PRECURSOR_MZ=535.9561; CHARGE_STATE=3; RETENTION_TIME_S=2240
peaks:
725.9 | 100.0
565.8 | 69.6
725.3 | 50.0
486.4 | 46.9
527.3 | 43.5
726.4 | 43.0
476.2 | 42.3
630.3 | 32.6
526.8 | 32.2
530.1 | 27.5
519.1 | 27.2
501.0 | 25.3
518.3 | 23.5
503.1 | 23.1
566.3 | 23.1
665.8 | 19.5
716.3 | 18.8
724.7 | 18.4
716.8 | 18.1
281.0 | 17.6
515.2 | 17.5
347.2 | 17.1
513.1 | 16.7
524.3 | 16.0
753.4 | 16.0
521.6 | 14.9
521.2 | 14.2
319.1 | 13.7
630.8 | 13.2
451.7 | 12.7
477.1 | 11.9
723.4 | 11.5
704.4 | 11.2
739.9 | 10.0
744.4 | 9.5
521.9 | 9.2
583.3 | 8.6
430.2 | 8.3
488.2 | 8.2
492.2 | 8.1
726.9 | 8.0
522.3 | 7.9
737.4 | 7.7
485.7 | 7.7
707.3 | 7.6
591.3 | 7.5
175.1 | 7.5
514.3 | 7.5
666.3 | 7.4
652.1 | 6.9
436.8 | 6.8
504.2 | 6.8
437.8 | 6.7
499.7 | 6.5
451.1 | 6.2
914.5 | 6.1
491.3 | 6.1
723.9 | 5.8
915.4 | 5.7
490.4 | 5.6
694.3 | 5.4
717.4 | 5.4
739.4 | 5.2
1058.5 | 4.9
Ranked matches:
1. (tmtpro)-SRPQELDEATR, 0.99
Molecular formula: C60[13C]7H113N19[15N]2O24 | Theoretical neutral mass: 1604.8443 Da | Mass error: +1.4 ppm | Matched intensity: 24% | Backbone bonds with an ion: 7 of 10 | Source protein: Putative serine protease (KY5_1493, A0A291Q463) | Neutral mass: 1604.846 Da | Order not fixed by the main ion series: S1-R2, P3-E5
Annotation: {"y1": 175.1, "y3": 347.2, "b5(2+)": 451.7, "y4": 476.2, "y4 13C": 477.1, "b7(2+)": 565.8, "y5": 591.3, "b8(2+)": 630.3, "b9(2+)": 665.8, "y6": 704.4, "b10-H2O(2+)": 707.3, "b10(2+)": 716.3, "y9": 1058.5}

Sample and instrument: Species sampled: Streptomyces formicae. The digesting enzyme was trypsin. The instrument in this experiment was Orbitrap Eclipse; ions were fragmented by CID. Fragment masses are of low resolution, good to about 0.5 m/z.